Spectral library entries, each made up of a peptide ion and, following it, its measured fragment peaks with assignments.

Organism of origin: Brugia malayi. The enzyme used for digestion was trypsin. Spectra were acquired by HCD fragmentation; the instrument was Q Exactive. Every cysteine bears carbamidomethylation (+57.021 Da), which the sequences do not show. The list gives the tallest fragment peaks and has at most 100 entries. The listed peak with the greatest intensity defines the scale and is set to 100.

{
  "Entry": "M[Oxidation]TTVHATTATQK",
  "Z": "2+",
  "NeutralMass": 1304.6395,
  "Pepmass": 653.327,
  "peakList": [[101.0713, 15, "imm Q"], [104.0531, 4, "imm M"], [110.0716, 100, "imm H"], [112.0759, 11], [119.0815, 8], [120.0808, 4], [127.0863, 5], [129.0662, 9], [129.1024, 68, "y1-H2O"], [130.0864, 36, "y1-NH3"], [136.0758, 16], [139.0864, 4], [141.0653, 5], [147.1129, 30, "y1"], [155.0817, 9], [155.1175, 5], [157.0972, 12], [160.0788, 4], [166.0609, 5], [167.0815, 15], [167.1174, 5], [171.0760, 6], [173.0922, 11], [173.1284, 11], [175.1190, 10], [179.0478, 6], [181.1085, 11], [183.1125, 5], [185.0922, 23, "b2-CH4SO"], [195.0759, 8], [201.1232, 5], [203.1020, 7], [205.0636, 4], [209.1033, 32], [212.1026, 4], [213.1229, 4], [220.1074, 5], [222.1232, 7], [230.1127, 6], [230.1493, 6], [231.0790, 7, "b2-H2O"], [237.1346, 10], [238.1175, 6], [239.1501, 11], [240.1340, 12], [244.1648, 6], [247.1067, 7], [248.1131, 7], [248.1604, 12], [249.0902, 30, "b2"], [250.1178, 7], [256.1291, 14], [257.1604, 14, "y2-H2O"], [258.1447, 32, "y2-NH3"], [265.1183, 20], [268.1290, 11], [274.1277, 4], [275.1714, 9, "y2"], [276.1012, 13], [292.1403, 4, "int. HAT-H2O"], [293.1132, 9], [308.1708, 5, "int. VHA"], [310.1495, 6, "int. HAT"], [314.1160, 4], [323.1702, 4], [332.1275, 15, "b3-H2O"], [336.1652, 5], [338.1810, 7, "int. TVH"], [350.1368, 5, "b3"], [361.2430, 5], [376.2195, 12, "y3"], [414.2326, 8], [420.2224, 5, "y8-H2O^2"], [429.2250, 7, "y8^2"], [431.1936, 6, "b4-H2O"], [447.2543, 6, "y4"], [464.2227, 4], [482.2351, 4], [494.2706, 4], [522.2665, 4, "b5-CH4SO"], [529.2828, 7, "y10^2"], [548.3047, 4, "y5"], [586.2654, 8, "b5"], [593.3015, 7, "b6-CH4SO"], [607.3096, 7], [612.3175, 4], [614.2573, 4], [620.8130, 4], [621.3266, 33, "parent-CH4SO^2"], [635.3171, 6], [644.3215, 23, "parent-H2O^2"], [649.3525, 16, "y6"], [657.2977, 6, "b6"], [720.3895, 18, "y7"], [758.3449, 4, "b7"], [839.4249, 5, "y8-H2O"], [857.4484, 25, "y8"], [956.5075, 7, "y9"], [1030.4939, 5], [1057.5582, 5, "y10"]]
}
P(correct): 99%

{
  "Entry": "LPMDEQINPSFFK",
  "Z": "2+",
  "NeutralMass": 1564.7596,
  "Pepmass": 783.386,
  "peakList": [[101.0711, 10, "imm Q"], [102.0550, 8, "imm E"], [103.0542, 6], [104.0529, 17, "imm M"], [108.0806, 5], [120.0805, 100, "imm F"], [126.0546, 5], [129.0656, 9], [129.1019, 40, "y1-H2O"], [130.0648, 5], [130.0859, 29, "y1-NH3"], [136.0615, 6], [136.0753, 13], [143.1175, 8], [147.1123, 36, "y1"], [153.1017, 63], [157.0965, 9, "int. PS-CO"], [158.0918, 5], [159.0914, 5], [167.0809, 22, "int. PS-H2O"], [175.1179, 9], [183.1486, 39, "a2"], [185.0914, 23, "int. PS"], [195.0758, 8], [197.1278, 9], [199.0707, 6], [201.0686, 5], [201.1049, 46, "int. PM-CO"], [207.1121, 5, "int. SF-CO"], [211.1433, 27, "b2"], [212.1022, 15, "int. NP"], [213.0862, 5], [217.0813, 10, "int. DE-CO"], [219.0789, 6, "int. MD-CO"], [226.0817, 5], [228.1335, 7, "int. IN"], [229.0996, 18, "int. PM"], [230.1122, 8, "int. EQ-CO"], [235.1067, 7, "int. SF"], [240.0969, 12, "int. EQ-H2O"], [241.0813, 6], [242.1492, 5, "int. QI"], [245.0757, 18, "int. DE"], [247.0737, 13, "int. MD"], [254.1493, 5], [258.1078, 10, "int. EQ"], [260.1964, 5], [262.1024, 5], [263.1136, 6], [264.0970, 7], [267.1486, 9], [270.1078, 6], [276.1671, 13, "y2-H2O"], [281.1234, 15], [294.1799, 45, "y2"], [304.1652, 5], [314.1488, 24, "int. PSF-H2O"], [324.1726, 8, "b3-H2O"], [332.1591, 13, "int. PSF"], [342.1835, 5, "b3"], [344.1260, 56, "int. PMD"], [355.1236, 5, "int. DEQ-H2O"], [356.1919, 5, "int. QIN"], [373.1336, 18, "int. DEQ"], [376.1158, 6, "int. MDE"], [414.2320, 12], [441.2474, 15, "y3"], [445.1744, 6], [451.2326, 8], [455.1594, 6], [457.2092, 11, "b4"], [473.1681, 18, "int. PMDE"], [479.2278, 5, "int. PSFF"], [486.2181, 4, "int. DEQI"], [490.1942, 13], [504.1753, 6, "int. MDEQ"], [528.2812, 11, "y4"], [558.2569, 4, "a5"], [583.2168, 5], [586.2514, 7, "b5"], [601.2272, 15, "int. PMDEQ"], [603.2792, 7], [607.3215, 6, "y5-H2O"], [625.3322, 70, "y5"], [678.3172, 4, "y11^2"], [683.3330, 6], [714.3085, 16, "b6"], [726.8422, 64, "y12^2"], [739.3743, 35, "y6"], [774.8773, 5, "parent-NH3^2"], [827.3941, 9, "b7"], [828.3533, 7], [852.4600, 24, "y7"], [941.4368, 12, "b8"], [963.4839, 5, "y8-NH3"], [980.5129, 9, "y8"], [1109.5626, 14, "y9"], [1120.5259, 8], [1224.5852, 22, "y10"], [1355.6244, 19, "y11"]]
}
P(correct): 99%

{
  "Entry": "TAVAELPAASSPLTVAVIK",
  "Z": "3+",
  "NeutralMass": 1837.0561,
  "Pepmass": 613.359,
  "peakList": [[101.0708, 13], [102.0547, 8, "imm E"], [103.0539, 8], [110.0710, 13], [120.0802, 100], [129.0650, 5], [129.1016, 16, "y1-H2O"], [130.0644, 17], [130.0857, 12, "y1-NH3"], [132.0800, 7], [133.0599, 19], [136.0749, 19], [141.1014, 22], [143.1171, 20], [145.0963, 47, "a2"], [147.1118, 22, "y1"], [155.0805, 6, "b2-H2O"], [157.0598, 6], [157.0963, 7], [157.1328, 5], [159.0907, 41], [159.1117, 5], [165.1012, 12], [169.0960, 28], [169.1324, 6], [170.0587, 7], [171.1116, 27], [173.0910, 51, "b2"], [173.1274, 12], [175.0856, 6], [175.1179, 14], [183.1479, 21], [185.0909, 6], [187.0853, 7], [187.1429, 5], [197.1272, 10], [199.1795, 5], [201.0856, 10], [201.1223, 13], [203.1167, 23], [211.1426, 15], [213.1586, 5], [215.1376, 9], [227.1374, 7], [227.1741, 7], [235.1061, 35], [235.1173, 7], [240.1330, 16, "int. PAA"], [251.1197, 14], [254.1483, 7, "b3-H2O"], [260.1951, 17, "y2"], [263.1010, 7], [268.1639, 5], [270.1430, 7], [272.1587, 36, "b3"], [274.1177, 8], [276.1324, 23], [284.1222, 6], [294.1792, 21, "int. PLT-H2O"], [296.1953, 6], [298.1378, 5], [300.1537, 13, "int. VAE"], [302.1112, 10], [309.1535, 9], [312.1898, 14, "int. PLT"], [314.1691, 8, "int. AEL"], [319.1381, 6], [341.6901, 5], [343.1964, 5, "b4"], [359.2627, 7, "y3"], [371.2266, 6, "int. TVAV"], [385.2404, 5, "int. LTVA"], [393.2482, 5], [411.2576, 6, "int. PLTV"], [420.7783, 24, "y8^2"], [430.2982, 10, "y4"], [454.2276, 5, "b5-H2O"], [454.2992, 7], [462.2101, 10], [472.2369, 10, "b5"], [482.2940, 11, "int. PLTVA"], [529.3667, 5, "y5"], [567.3092, 10, "b6-H2O"], [581.3612, 6, "int. PLTVAV"], [585.3204, 22, "b6"], [627.3717, 9, "y13^2"], [630.4125, 17, "y6"], [665.2473, 7], [743.4968, 8, "y7"], [753.4075, 9, "b8"], [765.3831, 7], [780.3596, 15], [824.4428, 6, "b9"], [840.5494, 49, "y8"], [927.5792, 8, "y9"], [965.5258, 12], [978.5850, 5], [979.5078, 5], [1014.6129, 8, "y10"], [1253.7338, 8, "y13"]]
}
P(correct): 99%

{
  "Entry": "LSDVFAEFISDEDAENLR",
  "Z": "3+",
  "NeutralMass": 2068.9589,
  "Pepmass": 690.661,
  "peakList": [[101.0707, 2], [102.0546, 11, "imm E"], [103.0539, 6], [110.0709, 10], [112.0865, 5, "imm R-NH3"], [115.0498, 3], [115.0862, 3], [116.0701, 3], [120.0802, 100, "imm F"], [129.1016, 6], [130.0644, 3], [132.0798, 2], [136.0749, 9], [141.1013, 5], [143.1174, 3], [147.1118, 3], [155.1169, 3], [156.1123, 2], [157.0597, 8], [158.0914, 8, "y1-NH3"], [159.0753, 4, "int. DA-CO"], [159.0903, 4], [169.0963, 6], [169.1325, 6], [171.1118, 2], [173.0911, 4, "int. AE-CO"], [173.1274, 8, "a2"], [175.0704, 5, "int. SD-CO"], [175.1178, 23, "y1"], [181.0595, 3], [183.1117, 7, "b2-H2O"], [183.1480, 2], [185.0546, 4, "int. SD-H2O"], [187.0704, 3, "int. DA"], [187.1064, 9, "int. DV-CO"], [191.1167, 9, "int. FA-CO"], [197.1272, 5], [199.0696, 4], [200.1381, 8, "int. NL-CO"], [201.0858, 13, "int. AE"], [201.1221, 11, "b2"], [203.0651, 14, "int. SD"], [215.1010, 3, "int. DV"], [215.1375, 3], [217.0807, 5, "int. DE-CO"], [219.1113, 12, "int. FA"], [219.1476, 4, "int. VF-CO"], [227.0649, 3, "int. DE-H2O"], [228.1328, 3, "int. NL"], [231.1111, 3], [233.1633, 16, "int. FI-CO"], [240.1325, 3], [244.0910, 3, "int. EN"], [245.0751, 8, "int. DE"], [247.1425, 5, "int. VF"], [249.1219, 4, "int. EF-CO"], [261.1578, 6, "int. FI"], [271.1748, 4, "y2-NH3"], [277.1165, 5, "int. EF"], [288.2010, 9, "y2"], [298.1013, 3, "int. EDA-H2O"], [298.1378, 10, "b3-H2O"], [302.1327, 7, "int. SDV"], [315.1279, 3, "int. AEN"], [316.1114, 2, "int. EDA"], [316.1479, 11, "b3"], [332.1064, 2, "int. SDE"], [348.1530, 14, "int. FAE"], [360.1007, 4, "int. DED"], [362.1699, 2, "int. DVF"], [368.1902, 3], [385.2173, 4, "y3-NH3"], [387.2216, 6, "a4"], [402.2431, 15, "y3"], [415.2156, 2, "b4"], [418.1938, 2], [431.1899, 2], [447.1326, 4, "int. SDED"], [449.2003, 3, "int. SDVF"], [463.2151, 3, "int. FISD"], [495.2217, 3, "int. FAEF"], [502.2231, 3], [520.2362, 3], [531.2853, 13, "y4"], [562.2852, 3, "b5"], [602.3218, 31, "y5"], [606.3314, 4], [633.3189, 3, "b6"], [649.2786, 3], [717.3466, 26, "y6"], [762.3604, 8, "b7"], [796.3448, 3], [828.3813, 5, "y14^2"], [846.3880, 14, "y7"], [891.4170, 3, "b8-H2O"], [909.4290, 10, "b8"], [961.4156, 12, "y8"], [1030.4413, 4, "y9-H2O"], [1048.4476, 36, "y9"], [1161.5319, 4, "y10"]]
}
P(correct): 99%

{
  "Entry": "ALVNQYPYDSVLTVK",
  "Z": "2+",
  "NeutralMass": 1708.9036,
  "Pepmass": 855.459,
  "peakList": [[101.0714, 11, "imm Q"], [102.0554, 6], [110.0717, 6], [120.0811, 7], [129.0659, 4], [129.1025, 25, "y1-H2O"], [130.0653, 9], [130.0866, 14, "y1-NH3"], [132.0769, 14], [132.0812, 3], [136.0758, 32, "imm Y"], [141.0658, 4], [147.1128, 18, "y1"], [157.1337, 53, "a2"], [158.0922, 3], [159.0919, 9], [159.1131, 4, "int. SV-CO"], [169.0973, 9, "int. SV-H2O"], [173.1285, 8], [175.1188, 4], [181.0609, 4], [185.1286, 48, "b2"], [185.1648, 5, "int. LV-CO"], [186.1238, 4, "int. VN-CO"], [187.1081, 9, "int. SV"], [197.1285, 6, "int. LT-H2O"], [203.0663, 3, "int. DS"], [209.0557, 6], [213.1597, 5, "int. LV"], [214.1189, 13, "int. VN"], [215.1029, 10], [215.1390, 5, "int. LT"], [217.0823, 5], [226.0824, 21], [231.1450, 4], [233.1285, 30, "int. YP-CO"], [237.1234, 9], [239.1755, 5], [243.1088, 36, "int. NQ"], [245.0773, 5], [246.1813, 7, "y2"], [247.1074, 4], [254.1501, 4], [261.1236, 17, "int. YP"], [264.1343, 4], [274.1185, 4], [275.1761, 7], [282.1813, 3], [284.1970, 9, "b3"], [296.1969, 3], [297.1194, 4], [302.1340, 4, "int. DSV"], [303.1697, 5], [309.1557, 5], [314.1462, 5], [318.1781, 4], [325.1504, 5], [342.1779, 12, "int. VNQ"], [343.1396, 4], [344.1241, 6], [344.1448, 5], [347.2284, 9, "y3"], [348.1194, 6], [353.2179, 5], [361.1506, 4], [372.1185, 3], [376.1504, 48, "int. PYD"], [389.1453, 4], [398.2398, 6, "b4"], [406.1718, 12, "int. NQY"], [443.1934, 4], [445.1720, 16], [460.2196, 3], [460.3131, 15, "y4"], [463.1821, 16, "int. PYDS"], [509.2726, 10, "b5-NH3"], [511.2832, 4, "y9^2"], [526.2994, 13, "b5"], [534.2574, 9], [539.2120, 3, "int. YPYD"], [544.2394, 9], [556.2396, 4], [562.2515, 7, "int. PYDSV"], [644.3387, 5], [646.4147, 9, "y6"], [672.3350, 10, "b6-NH3"], [675.3340, 4, "int. PYDSVL"], [689.3625, 15, "b6"], [713.8642, 4, "y12^2"], [758.3698, 6], [763.3973, 3, "y13^2"], [768.8985, 7], [802.9132, 3], [846.9481, 9, "parent-NH3^2"], [857.4400, 4], [924.5052, 4, "y8"], [1021.5574, 100, "y9"], [1184.6212, 37, "y10"], [1312.6716, 5, "y11"], [1426.7209, 8, "y12"]]
}
P(correct): 99%